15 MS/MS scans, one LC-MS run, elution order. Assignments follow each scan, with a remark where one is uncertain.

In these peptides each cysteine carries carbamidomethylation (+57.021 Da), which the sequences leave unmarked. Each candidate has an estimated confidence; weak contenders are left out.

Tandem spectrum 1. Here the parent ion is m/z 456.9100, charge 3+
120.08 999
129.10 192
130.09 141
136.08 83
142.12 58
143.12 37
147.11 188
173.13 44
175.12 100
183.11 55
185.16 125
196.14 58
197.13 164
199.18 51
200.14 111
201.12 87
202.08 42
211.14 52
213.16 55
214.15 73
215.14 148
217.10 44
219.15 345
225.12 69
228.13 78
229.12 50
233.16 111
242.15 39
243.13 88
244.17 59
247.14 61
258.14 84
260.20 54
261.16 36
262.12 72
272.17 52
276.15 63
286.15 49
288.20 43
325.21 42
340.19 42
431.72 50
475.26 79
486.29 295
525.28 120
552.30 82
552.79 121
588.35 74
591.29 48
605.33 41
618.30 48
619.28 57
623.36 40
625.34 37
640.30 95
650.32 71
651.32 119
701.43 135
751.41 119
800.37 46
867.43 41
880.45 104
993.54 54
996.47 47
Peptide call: FVQ(deam)LEGAHPLEK (prob. 0.70); else FVQLEGAHPLEK selected as M+1 (prob. 0.30)
Annotated peaks (first sequence): [(120.08, "imm. F"), (129.10, "y1-H2O"), (130.09, "y1-NH3"), (147.11, "y1"), (201.12, "internal-VQ(deam)-CO"), (211.14, "internal-PL"), (215.14, "internal-Q(deam)L-CO"), (219.15, "a2"), (229.12, "internal-VQ(deam)"), (243.13, "internal-Q(deam)L"), (247.14, "b2"), (258.14, "y2-H2O"), (276.15, "y2"), (340.19, "internal-PLE"), (431.72, "y8-H2O^2"), (486.29, "y4"), (552.79, "y10-H2O^2"), (623.36, "y5"), (751.41, "y7"), (880.45, "y8"), (993.54, "y9")]

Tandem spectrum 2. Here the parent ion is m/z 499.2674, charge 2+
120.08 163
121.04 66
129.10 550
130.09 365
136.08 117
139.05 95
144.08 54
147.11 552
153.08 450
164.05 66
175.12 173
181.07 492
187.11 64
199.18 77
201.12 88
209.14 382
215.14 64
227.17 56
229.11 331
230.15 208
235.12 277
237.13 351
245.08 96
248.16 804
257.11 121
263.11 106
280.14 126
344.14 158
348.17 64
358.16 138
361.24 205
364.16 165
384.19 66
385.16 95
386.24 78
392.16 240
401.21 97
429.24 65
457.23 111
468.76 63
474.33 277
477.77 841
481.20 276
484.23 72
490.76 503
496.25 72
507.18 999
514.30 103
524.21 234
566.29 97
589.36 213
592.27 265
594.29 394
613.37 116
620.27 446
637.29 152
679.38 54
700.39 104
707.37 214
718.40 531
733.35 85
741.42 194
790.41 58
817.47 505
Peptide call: (carb)-HVEDLLTK (prob. 0.99)
Mods: carbamylation on the N-terminus; Molecular formula: C43H72N12O15; Intensity explained: 46%; Order taken from the database: none
Annotated peaks: [(129.10, "y1-H2O"), (130.09, "y1-NH3"), (147.11, "y1"), (153.08, "a1"), (181.07, "b1"), (230.15, "y2-H2O"), (248.16, "y2"), (280.14, "b2"), (344.14, "internal-VED"), (358.16, "internal-EDL"), (361.24, "y3"), (457.23, "internal-VEDL"), (474.33, "y4"), (490.76, "precursor-NH3^2"), (524.21, "b4"), (589.36, "y5"), (637.29, "b5"), (700.39, "y6-H2O"), (718.40, "y6"), (817.47, "y7")]

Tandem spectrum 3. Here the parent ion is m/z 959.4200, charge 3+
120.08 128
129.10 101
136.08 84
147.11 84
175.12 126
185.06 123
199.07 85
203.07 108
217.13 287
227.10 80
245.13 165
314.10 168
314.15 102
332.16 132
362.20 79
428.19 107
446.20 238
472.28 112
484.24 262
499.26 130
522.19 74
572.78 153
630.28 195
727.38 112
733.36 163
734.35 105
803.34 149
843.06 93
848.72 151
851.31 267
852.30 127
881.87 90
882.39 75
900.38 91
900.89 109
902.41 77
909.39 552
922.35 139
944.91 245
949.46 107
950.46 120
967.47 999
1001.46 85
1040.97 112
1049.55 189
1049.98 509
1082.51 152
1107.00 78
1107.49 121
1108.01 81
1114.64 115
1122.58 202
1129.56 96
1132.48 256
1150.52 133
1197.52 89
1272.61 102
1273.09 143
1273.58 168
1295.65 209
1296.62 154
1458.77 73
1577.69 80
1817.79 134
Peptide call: DSEPFSNPLAPDGHDVDDPHSFHQSK selected as M+1 (prob. 0.90)
Mods: none; Molecular formula: C124H175N35O45; Intensity explained: 62%; Order taken from the database: D1-S2, P4-F5, P11-D12, G13-V16, P19-H20, S21-F22, Q24-S25
Annotated peaks: [(120.08, "imm. F"), (129.10, "y1-H2O"), (147.11, "y1"), (185.06, "b2-H2O"), (203.07, "b2"), (217.13, "internal-PF-CO"), (227.10, "internal-EP"), (245.13, "internal-PF"), (314.10, "b3-H2O"), (314.15, "internal-PFS-H2O"), (332.16, "internal-PFS"), (362.20, "y3"), (446.20, "internal-PFSN"), (484.24, "y8^2"), (499.26, "y4"), (522.19, "internal-PDGHD"), (733.36, "y6"), (803.34, "y14^2"), (848.72, "y23^3"), (900.38, "y16-H2O^2"), (900.89, "y16-NH3^2"), (909.39, "y16^2"), (944.91, "y17^2"), (949.46, "y8-H2O"), (950.46, "y8-NH3"), (967.47, "y8"), (1001.46, "y18^2"), (1040.97, "y19-H2O^2"), (1049.98, "y19^2"), (1082.51, "y9"), (1107.00, "y20^2"), (1107.49, "y20^2 iso1"), (1150.52, "y21^2"), (1197.52, "y10"), (1817.79, "y16")]

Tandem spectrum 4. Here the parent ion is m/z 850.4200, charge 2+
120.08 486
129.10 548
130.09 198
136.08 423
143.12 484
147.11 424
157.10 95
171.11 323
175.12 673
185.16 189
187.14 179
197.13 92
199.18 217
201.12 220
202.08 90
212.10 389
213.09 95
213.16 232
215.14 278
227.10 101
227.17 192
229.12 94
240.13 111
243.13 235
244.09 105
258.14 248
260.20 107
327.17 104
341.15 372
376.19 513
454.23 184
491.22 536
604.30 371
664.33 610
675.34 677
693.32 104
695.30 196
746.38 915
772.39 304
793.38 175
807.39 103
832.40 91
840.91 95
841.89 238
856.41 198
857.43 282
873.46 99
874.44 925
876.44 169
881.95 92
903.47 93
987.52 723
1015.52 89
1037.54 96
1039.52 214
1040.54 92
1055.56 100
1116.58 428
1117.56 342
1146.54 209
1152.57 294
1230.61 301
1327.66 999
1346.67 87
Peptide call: GLSNPNELQAAIDSNR selected as M+1 (prob. 0.90)
Mods: none; Molecular formula: C69H115N23O27; Intensity explained: 59%; Order taken from the database: G1-L2, N6-E7, S14-N15
Annotated peaks: [(143.12, "a2"), (171.11, "b2"), (175.12, "y1"), (201.12, "internal-LS"), (202.08, "internal-SN"), (212.10, "internal-NP"), (215.14, "internal-EL-CO"), (229.12, "internal-ID"), (240.13, "b3-H2O"), (243.13, "internal-EL"), (244.09, "internal-NE"), (258.14, "b3"), (341.15, "internal-PNE"), (376.19, "y3"), (454.23, "internal-PNEL"), (491.22, "y4"), (604.30, "y5"), (664.33, "y12^2"), (675.34, "y6"), (695.30, "b7-NH3"), (746.38, "y7"), (807.39, "b8-H2O"), (840.91, "precursor-H2O^2"), (874.44, "y8"), (987.52, "y9"), (1230.61, "y11"), (1327.66, "y12")]

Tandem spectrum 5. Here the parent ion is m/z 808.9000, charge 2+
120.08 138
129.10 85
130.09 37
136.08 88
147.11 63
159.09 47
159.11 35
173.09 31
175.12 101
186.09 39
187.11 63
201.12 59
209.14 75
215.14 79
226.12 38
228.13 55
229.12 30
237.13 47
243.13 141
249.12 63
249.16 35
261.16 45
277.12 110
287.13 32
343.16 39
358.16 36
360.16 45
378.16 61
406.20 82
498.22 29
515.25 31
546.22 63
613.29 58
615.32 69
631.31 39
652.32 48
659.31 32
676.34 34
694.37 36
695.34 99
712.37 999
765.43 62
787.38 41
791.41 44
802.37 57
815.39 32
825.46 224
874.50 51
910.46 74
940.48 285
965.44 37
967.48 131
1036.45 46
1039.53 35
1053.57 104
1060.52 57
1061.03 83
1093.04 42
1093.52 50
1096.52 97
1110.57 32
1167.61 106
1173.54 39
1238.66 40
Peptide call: FETANLDIPPANASR selected as M+1 (prob. 0.90)
Mods: none; Molecular formula: C70H110N20O24; Intensity explained: 55%; Order taken from the database: F1-E2, P10-S14
Annotated peaks: [(120.08, "imm. F"), (173.09, "internal-TA"), (175.12, "y1"), (186.09, "internal-AN"), (201.12, "internal-LD-CO"), (228.13, "internal-NL"), (229.12, "internal-LD"), (249.12, "a2"), (277.12, "b2"), (287.13, "internal-TAN"), (343.16, "internal-NLD"), (360.16, "b3-H2O"), (378.16, "b3"), (546.22, "b5-NH3"), (615.32, "y6"), (659.31, "b6-NH3"), (694.37, "y7-H2O"), (695.34, "y7-NH3"), (712.37, "y7"), (825.46, "y8"), (940.48, "y9"), (1053.57, "y10"), (1167.61, "y11")]

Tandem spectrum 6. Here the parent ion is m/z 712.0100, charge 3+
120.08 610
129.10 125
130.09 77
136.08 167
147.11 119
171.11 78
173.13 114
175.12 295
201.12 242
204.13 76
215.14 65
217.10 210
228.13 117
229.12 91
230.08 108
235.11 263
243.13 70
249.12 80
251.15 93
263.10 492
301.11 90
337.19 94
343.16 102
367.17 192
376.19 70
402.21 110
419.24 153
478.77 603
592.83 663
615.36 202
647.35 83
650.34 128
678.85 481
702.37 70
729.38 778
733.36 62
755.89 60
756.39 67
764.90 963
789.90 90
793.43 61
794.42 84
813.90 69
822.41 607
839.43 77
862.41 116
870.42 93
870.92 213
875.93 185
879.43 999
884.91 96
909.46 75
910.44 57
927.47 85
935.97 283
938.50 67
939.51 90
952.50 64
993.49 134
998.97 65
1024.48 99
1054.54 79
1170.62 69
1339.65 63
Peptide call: FDINDATGDLDANRPVPFR selected as M+1 (prob. 0.90)
Mods: none; Molecular formula: C93H141N27O31; Intensity explained: 75%; Order taken from the database: L10-D11, A12-R14, P15-V16, P17-F18
Annotated peaks: [(120.08, "imm. F"), (175.12, "y1"), (201.12, "internal-DI-CO"), (228.13, "internal-IN"), (229.12, "internal-DI"), (230.08, "internal-ND"), (235.11, "a2"), (263.10, "b2"), (301.11, "internal-NDA"), (343.16, "internal-DIN"), (376.19, "b3"), (402.21, "y3-NH3"), (419.24, "y3"), (478.77, "y8^2"), (592.83, "y10^2"), (615.36, "y5"), (650.34, "y11^2"), (678.85, "y12^2"), (729.38, "y13^2"), (755.89, "y14-H2O^2"), (756.39, "y14-H2O^2 iso1"), (764.90, "y14^2"), (813.90, "y15-NH3^2"), (822.41, "y15^2"), (870.42, "y16-H2O^2"), (870.92, "y16-NH3^2"), (879.43, "y16^2"), (927.47, "y17-NH3^2"), (935.97, "y17^2"), (939.51, "y8-NH3"), (993.49, "y18^2"), (1054.54, "y9-NH3")]

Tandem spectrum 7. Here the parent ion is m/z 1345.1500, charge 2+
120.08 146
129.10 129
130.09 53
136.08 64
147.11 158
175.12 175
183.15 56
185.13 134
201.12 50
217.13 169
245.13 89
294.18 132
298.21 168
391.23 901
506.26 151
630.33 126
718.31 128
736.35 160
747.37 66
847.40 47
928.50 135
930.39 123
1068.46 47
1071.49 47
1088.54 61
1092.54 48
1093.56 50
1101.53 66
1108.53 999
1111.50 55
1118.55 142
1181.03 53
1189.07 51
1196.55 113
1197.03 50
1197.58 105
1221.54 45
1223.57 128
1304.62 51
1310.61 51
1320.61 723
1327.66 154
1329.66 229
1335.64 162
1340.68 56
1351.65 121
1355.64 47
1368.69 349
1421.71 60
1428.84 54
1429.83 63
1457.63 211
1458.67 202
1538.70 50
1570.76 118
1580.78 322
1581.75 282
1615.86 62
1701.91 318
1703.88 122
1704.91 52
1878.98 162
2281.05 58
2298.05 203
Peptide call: ALLFSNNTQELHPDPFQTEDPFK selected as M+1 (prob. 0.90)
Mods: none; Molecular formula: C122H178N30O39; Intensity explained: 59%; Order taken from the database: A1-L2, F4-E10, L11-H12, P15-Q17, T18-E19
Annotated peaks: [(120.08, "imm. F"), (129.10, "y1-H2O"), (130.09, "y1-NH3"), (147.11, "y1"), (185.13, "b2"), (217.13, "internal-PF-CO"), (245.13, "internal-PF"), (294.18, "y2"), (298.21, "b3"), (391.23, "y3"), (506.26, "y4"), (718.31, "internal-PFQTED"), (736.35, "y6"), (1108.53, "y9"), (1118.55, "b10"), (1223.57, "y10"), (1320.61, "y11"), (1335.64, "precursor-H2O^2"), (1368.69, "b12"), (1570.76, "y13"), (1580.78, "b14"), (2281.05, "b20-NH3"), (2298.05, "b20")]

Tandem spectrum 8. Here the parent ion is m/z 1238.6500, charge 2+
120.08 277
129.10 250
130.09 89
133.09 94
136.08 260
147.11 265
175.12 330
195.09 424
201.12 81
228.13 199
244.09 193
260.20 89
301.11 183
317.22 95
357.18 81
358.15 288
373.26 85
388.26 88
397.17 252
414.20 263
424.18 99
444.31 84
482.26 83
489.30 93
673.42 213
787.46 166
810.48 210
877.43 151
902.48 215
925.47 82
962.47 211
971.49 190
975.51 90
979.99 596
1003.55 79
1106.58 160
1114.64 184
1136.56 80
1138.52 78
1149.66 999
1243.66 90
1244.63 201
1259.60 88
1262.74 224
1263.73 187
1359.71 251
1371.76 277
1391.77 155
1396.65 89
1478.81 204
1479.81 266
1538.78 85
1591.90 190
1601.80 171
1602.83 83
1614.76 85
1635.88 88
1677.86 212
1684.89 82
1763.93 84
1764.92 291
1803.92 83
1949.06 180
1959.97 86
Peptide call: INEGIGQGDLSELPELHALTAGLK selected as M+1 (prob. 0.55); else INEGIGQ(deam)GDLSELPELHALTAGLK (prob. 0.35)
Annotated peaks (first sequence): [(129.10, "y1-H2O"), (130.09, "y1-NH3"), (147.11, "y1"), (228.13, "b2"), (260.20, "y2"), (301.11, "internal-NEG"), (317.22, "y3"), (357.18, "b3"), (388.26, "y4"), (397.17, "b4-NH3"), (414.20, "b4"), (489.30, "y5"), (673.42, "y7"), (810.48, "y8"), (1149.66, "y11"), (1262.74, "y12"), (1478.81, "y14"), (1479.81, "y14 iso1"), (1591.90, "y15"), (1763.93, "y17")]

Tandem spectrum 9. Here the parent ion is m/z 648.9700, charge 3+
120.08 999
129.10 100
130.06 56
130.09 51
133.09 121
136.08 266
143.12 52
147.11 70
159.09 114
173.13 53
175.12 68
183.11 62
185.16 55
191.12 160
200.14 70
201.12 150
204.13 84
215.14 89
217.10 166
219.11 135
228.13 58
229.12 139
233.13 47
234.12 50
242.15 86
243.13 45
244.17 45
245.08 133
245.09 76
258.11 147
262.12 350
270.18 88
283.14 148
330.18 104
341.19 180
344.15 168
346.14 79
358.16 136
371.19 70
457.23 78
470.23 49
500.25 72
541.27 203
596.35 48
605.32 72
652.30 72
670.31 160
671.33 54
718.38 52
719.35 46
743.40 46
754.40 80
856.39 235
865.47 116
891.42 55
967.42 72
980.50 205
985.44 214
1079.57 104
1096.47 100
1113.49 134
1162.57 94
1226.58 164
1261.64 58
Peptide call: FNIDEVLQEWEAEHGK selected as M+1 (prob. 0.85); else other (prob. 0.15)
Mods: none; Molecular formula: C87H126N22O29; Intensity explained: 62%; Order taken from the database: F1-N2, I3-V6
Annotated peaks: [(120.08, "imm. F"), (129.10, "y1-H2O"), (130.09, "y1-NH3"), (147.11, "y1"), (159.09, "imm. W"), (200.14, "internal-NI-CO"), (201.12, "internal-ID-CO"), (204.13, "y2"), (228.13, "internal-NI"), (229.12, "internal-ID"), (234.12, "a2"), (242.15, "internal-LQ"), (245.08, "internal-DE"), (245.09, "b2-NH3"), (258.11, "internal-QE"), (262.12, "b2"), (341.19, "y3"), (344.15, "internal-DEV"), (358.16, "internal-IDE"), (371.19, "internal-LQE"), (457.23, "internal-IDEV"), (470.23, "y4"), (541.27, "y5"), (652.30, "y6-H2O"), (670.31, "y6"), (856.39, "y7"), (967.42, "y8-H2O"), (985.44, "y8"), (1096.47, "y9-NH3"), (1113.49, "y9"), (1226.58, "y10")]

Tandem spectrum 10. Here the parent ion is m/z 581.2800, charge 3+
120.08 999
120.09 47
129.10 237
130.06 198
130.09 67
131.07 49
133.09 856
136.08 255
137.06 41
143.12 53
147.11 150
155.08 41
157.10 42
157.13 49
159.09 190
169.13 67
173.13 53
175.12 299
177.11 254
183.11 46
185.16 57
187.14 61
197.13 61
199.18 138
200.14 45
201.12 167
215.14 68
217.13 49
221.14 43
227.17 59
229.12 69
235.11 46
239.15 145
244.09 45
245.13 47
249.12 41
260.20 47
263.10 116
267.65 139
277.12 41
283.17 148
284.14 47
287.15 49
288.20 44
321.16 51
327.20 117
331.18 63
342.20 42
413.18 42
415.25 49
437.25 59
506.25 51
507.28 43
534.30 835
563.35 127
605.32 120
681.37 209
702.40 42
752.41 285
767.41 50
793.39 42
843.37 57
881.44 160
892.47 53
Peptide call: FDLNSPWEAFPVYR selected as M+1 (prob. 0.60); else FDLN(deam)SPWEAFPVYR (prob. 0.25)
Annotated peaks (first sequence): [(120.08, "imm. F"), (136.08, "imm. Y"), (159.09, "imm. W"), (169.13, "internal-PV-CO"), (175.12, "y1"), (197.13, "internal-PV"), (201.12, "internal-DL-CO"), (217.13, "internal-FP-CO"), (229.12, "internal-DL"), (235.11, "a2"), (245.13, "internal-FP"), (263.10, "b2"), (267.65, "y4^2"), (284.14, "internal-PW"), (321.16, "y2-NH3"), (413.18, "internal-PWE"), (437.25, "y3"), (534.30, "y4"), (681.37, "y5"), (752.41, "y6"), (843.37, "b7-NH3"), (881.44, "y7")]

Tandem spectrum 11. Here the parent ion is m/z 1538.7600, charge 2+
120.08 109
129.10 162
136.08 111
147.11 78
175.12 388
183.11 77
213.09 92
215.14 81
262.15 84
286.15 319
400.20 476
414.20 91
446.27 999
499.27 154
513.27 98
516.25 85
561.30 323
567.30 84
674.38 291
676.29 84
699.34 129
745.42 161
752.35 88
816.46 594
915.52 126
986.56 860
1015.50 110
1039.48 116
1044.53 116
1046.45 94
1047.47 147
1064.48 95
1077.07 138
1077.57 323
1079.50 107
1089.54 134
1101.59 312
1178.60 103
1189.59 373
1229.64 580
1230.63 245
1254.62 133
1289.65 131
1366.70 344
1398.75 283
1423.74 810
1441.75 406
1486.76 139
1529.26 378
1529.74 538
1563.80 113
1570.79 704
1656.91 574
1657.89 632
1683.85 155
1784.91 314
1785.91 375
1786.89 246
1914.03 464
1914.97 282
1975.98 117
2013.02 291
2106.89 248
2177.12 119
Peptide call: VWNVAENSYVETLFGHQDAVAALDALSR selected as M+1 (prob. 0.85); else VWNVAEN(deam)SYVETLFGHQDAVAALDALSR (prob. 0.05)
Mods: none; Molecular formula: C137H207N37O44; Intensity explained: 59%; Order taken from the database: V1-W2, A5-E6, N7-Y9, V10-E11, T12-L13, A25-L26
Annotated peaks (first sequence): [(120.08, "imm. F"), (136.08, "imm. Y"), (175.12, "y1"), (215.14, "internal-TL"), (262.15, "y2"), (286.15, "b2"), (400.20, "b3"), (414.20, "internal-NVAE"), (446.27, "y4"), (499.27, "b4"), (561.30, "y5"), (674.38, "y6"), (699.34, "b6"), (745.42, "y7"), (816.46, "y8"), (915.52, "y9"), (986.56, "y10"), (1046.45, "b9-NH3"), (1101.59, "y11"), (1229.64, "y12"), (1366.70, "y13"), (1423.74, "y14"), (1529.26, "precursor-H2O^2"), (1529.74, "precursor-NH3^2"), (1570.79, "y15"), (1784.91, "y17"), (1785.91, "y17 iso1"), (2013.02, "y19")]

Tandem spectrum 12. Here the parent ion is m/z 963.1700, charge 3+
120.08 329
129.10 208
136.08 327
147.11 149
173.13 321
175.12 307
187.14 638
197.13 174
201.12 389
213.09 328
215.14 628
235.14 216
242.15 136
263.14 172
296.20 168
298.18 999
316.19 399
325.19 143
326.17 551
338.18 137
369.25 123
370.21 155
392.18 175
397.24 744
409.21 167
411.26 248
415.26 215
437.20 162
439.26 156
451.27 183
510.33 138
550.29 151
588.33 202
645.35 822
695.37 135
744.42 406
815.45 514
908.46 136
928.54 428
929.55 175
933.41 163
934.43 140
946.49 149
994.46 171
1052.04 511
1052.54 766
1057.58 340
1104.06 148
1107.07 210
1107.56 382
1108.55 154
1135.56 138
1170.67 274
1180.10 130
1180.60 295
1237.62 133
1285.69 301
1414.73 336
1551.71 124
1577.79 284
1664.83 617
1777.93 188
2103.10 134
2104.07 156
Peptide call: TLTVLGAQ(deam)PDLLSYEDLELAVGHLYR (prob. 0.70); else TLTVLGAQPDLLSYEDLELAVGHLYR selected as M+1 (prob. 0.30)
Annotated peaks (first sequence): [(136.08, "imm. Y"), (173.13, "internal-TV-CO"), (175.12, "y1"), (187.14, "a2"), (197.13, "b2-H2O"), (201.12, "internal-TV"), (213.09, "internal-PD"), (215.14, "b2"), (242.15, "internal-LGA"), (298.18, "b3-H2O"), (316.19, "b3"), (326.17, "internal-PDL"), (338.18, "y2"), (397.24, "b4-H2O"), (415.26, "b4"), (439.26, "internal-PDLL"), (451.27, "y3"), (510.33, "b5-H2O"), (588.33, "y4"), (645.35, "y5"), (744.42, "y6"), (815.45, "y7"), (928.54, "y8"), (1052.04, "y18^2"), (1052.54, "y18^2 iso1"), (1057.58, "y9"), (1107.56, "y19-H2O^2"), (1170.67, "y10"), (1180.60, "y21^2"), (1285.69, "y11"), (1414.73, "y12"), (1577.79, "y13"), (1664.83, "y14"), (1777.93, "y15"), (2103.10, "y18")]

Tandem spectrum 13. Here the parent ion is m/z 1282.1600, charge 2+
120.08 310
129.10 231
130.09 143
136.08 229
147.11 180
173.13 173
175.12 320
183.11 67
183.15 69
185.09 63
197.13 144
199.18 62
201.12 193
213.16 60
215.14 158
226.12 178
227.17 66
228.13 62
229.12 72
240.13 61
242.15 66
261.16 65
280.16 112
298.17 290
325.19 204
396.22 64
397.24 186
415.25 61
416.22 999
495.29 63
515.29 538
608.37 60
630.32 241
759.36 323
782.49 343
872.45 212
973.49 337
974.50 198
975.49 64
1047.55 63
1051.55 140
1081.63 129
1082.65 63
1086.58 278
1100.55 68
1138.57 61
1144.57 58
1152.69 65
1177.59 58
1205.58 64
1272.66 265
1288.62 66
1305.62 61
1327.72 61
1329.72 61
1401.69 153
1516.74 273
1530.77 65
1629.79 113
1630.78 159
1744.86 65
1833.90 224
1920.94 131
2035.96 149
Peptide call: LTTVLNSGFLDEWLTLEDVPSGR selected as M+1 (prob. 0.80); else LTTVLN(deam)SGFLDEWLTLEDVPSGR (prob. 0.10)
Annotated peaks (first sequence): [(120.08, "imm. F"), (173.13, "internal-TV-CO"), (175.12, "y1"), (183.11, "internal-TV-H2O"), (185.09, "internal-PS"), (197.13, "b2-H2O"), (201.12, "internal-TV"), (213.16, "internal-VL"), (215.14, "b2"), (228.13, "internal-LN"), (229.12, "internal-LD"), (261.16, "internal-FL"), (298.17, "b3-H2O"), (397.24, "b4-H2O"), (415.25, "b4"), (416.22, "y4"), (515.29, "y5"), (630.32, "y6"), (759.36, "y7"), (872.45, "y8"), (973.49, "y9"), (1086.58, "y10"), (1144.57, "b11-NH3"), (1272.66, "y11"), (1401.69, "y12"), (1516.74, "y13"), (1629.79, "y14"), (1630.78, "y14 iso1"), (1833.90, "y16"), (1920.94, "y17")]

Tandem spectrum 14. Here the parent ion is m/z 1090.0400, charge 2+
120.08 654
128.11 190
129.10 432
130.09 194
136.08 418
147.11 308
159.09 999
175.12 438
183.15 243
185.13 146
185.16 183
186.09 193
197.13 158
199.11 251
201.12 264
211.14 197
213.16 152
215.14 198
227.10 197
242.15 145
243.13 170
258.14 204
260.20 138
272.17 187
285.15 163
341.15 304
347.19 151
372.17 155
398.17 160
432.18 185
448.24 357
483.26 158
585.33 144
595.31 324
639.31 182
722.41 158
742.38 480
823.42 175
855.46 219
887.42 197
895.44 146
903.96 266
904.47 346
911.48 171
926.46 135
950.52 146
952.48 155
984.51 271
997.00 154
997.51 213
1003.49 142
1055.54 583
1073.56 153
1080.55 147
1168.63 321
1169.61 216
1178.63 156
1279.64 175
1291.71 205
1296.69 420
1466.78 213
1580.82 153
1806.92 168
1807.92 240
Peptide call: ANWPENGLQLAEIFFTAEK selected as M+1 (prob. 0.90)
Mods: none; Molecular formula: C101H148N24O30; Intensity explained: 67%; Order taken from the database: A1-N2, P4-E5, G7-L8, A17-E18
Annotated peaks: [(120.08, "imm. F"), (129.10, "y1-H2O"), (130.09, "y1-NH3"), (147.11, "y1"), (159.09, "imm. W"), (185.13, "internal-LA"), (186.09, "b2"), (199.11, "internal-PE-CO"), (215.14, "internal-EI-CO"), (227.10, "internal-PE"), (242.15, "internal-LQ"), (243.13, "internal-EI"), (258.14, "y2-H2O"), (285.15, "internal-NGL"), (341.15, "internal-PEN"), (347.19, "y3"), (372.17, "b3"), (398.17, "internal-PENG"), (448.24, "y4"), (595.31, "y5"), (639.31, "internal-PENGLQ"), (742.38, "y6"), (855.46, "y7"), (895.44, "y16-NH3^2"), (903.96, "y16^2"), (904.47, "y16^2 iso1"), (984.51, "y8"), (997.00, "y17^2"), (997.51, "y17^2 iso1"), (1055.54, "y9"), (1080.55, "precursor-H2O^2"), (1168.63, "y10"), (1279.64, "y11-NH3"), (1296.69, "y11"), (1466.78, "y13"), (1580.82, "y14"), (1806.92, "y16"), (1807.92, "y16 iso1")]

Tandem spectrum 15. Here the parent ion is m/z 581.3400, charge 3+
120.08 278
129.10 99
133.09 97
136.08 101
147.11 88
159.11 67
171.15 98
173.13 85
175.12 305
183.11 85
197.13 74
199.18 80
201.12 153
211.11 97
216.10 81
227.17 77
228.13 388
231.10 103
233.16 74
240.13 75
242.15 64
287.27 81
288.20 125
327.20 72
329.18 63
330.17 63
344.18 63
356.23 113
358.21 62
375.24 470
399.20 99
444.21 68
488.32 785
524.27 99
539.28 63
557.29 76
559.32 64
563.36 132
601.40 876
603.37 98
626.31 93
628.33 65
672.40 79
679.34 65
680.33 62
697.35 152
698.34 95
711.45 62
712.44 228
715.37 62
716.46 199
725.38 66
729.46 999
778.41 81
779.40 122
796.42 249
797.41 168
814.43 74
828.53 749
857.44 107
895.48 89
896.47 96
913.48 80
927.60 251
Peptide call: LNTEVASVVVQLLSIR selected as M+1 (prob. 0.90)
Mods: none; Molecular formula: C77H137N21O24; Intensity explained: 74%; Order taken from the database: L1-N2, E4-V5, S7-V8
Annotated peaks: [(173.13, "internal-LS-CO"), (175.12, "y1"), (183.11, "internal-LS-H2O"), (199.18, "internal-LL-CO"), (201.12, "internal-LS"), (211.11, "b2-NH3"), (216.10, "internal-NT"), (227.17, "internal-LL"), (228.13, "b2"), (231.10, "internal-TE"), (242.15, "internal-QL"), (288.20, "y2"), (327.20, "internal-VVQ"), (329.18, "b3"), (330.17, "internal-TEV"), (356.23, "y6-H2O^2"), (358.21, "y3-NH3"), (375.24, "y3"), (444.21, "internal-NTEV"), (488.32, "y4"), (539.28, "b5-H2O"), (557.29, "b5"), (601.40, "y5"), (628.33, "b6"), (697.35, "b7-H2O"), (698.34, "b7-NH3"), (711.45, "y6-H2O"), (712.44, "y6-NH3"), (729.46, "y6"), (796.42, "b8-H2O"), (797.41, "b8-NH3"), (814.43, "b8"), (828.53, "y7"), (895.48, "b9-H2O"), (896.47, "b9-NH3"), (927.60, "y8")]

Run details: Sample organism: Homo sapiens. Conditions of this sample: run type: fraction series; strain: HEK293; material: cells; dose: 250 µg peptide; fraction: 02. Digested with trypsin. Fragmentation technique: HCD.